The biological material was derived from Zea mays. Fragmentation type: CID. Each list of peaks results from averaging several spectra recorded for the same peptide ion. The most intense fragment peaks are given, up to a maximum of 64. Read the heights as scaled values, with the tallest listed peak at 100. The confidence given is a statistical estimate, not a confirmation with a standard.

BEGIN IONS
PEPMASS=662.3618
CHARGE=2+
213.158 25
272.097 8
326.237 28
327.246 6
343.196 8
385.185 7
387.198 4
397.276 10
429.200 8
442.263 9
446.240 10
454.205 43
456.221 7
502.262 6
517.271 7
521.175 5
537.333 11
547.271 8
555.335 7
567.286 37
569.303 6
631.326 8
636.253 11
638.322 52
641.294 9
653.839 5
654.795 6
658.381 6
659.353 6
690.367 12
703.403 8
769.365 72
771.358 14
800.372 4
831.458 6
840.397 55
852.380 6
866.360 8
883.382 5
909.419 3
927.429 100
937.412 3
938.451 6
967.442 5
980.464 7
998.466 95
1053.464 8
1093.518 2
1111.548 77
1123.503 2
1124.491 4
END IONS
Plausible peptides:
* LVLASAMALC[+57.0215]FK (prob. 99%)
Cleavages seen: 8 of 11
Peak annotations:
213.158: b2
326.237: b3
327.246: b3 13C
343.196: LASA internal
385.185: y6^2+
387.198: AMAL internal
397.276: b4
454.205: y3
537.333: b6-18
547.271: y10-18^2+
555.335: b6
567.286: y4
638.322: y5
653.839: precursor-17^2+
769.365: y6
840.397: y7
909.419: y8-18
927.429: y8
980.464: y9-18
998.466: y9
1111.548: y10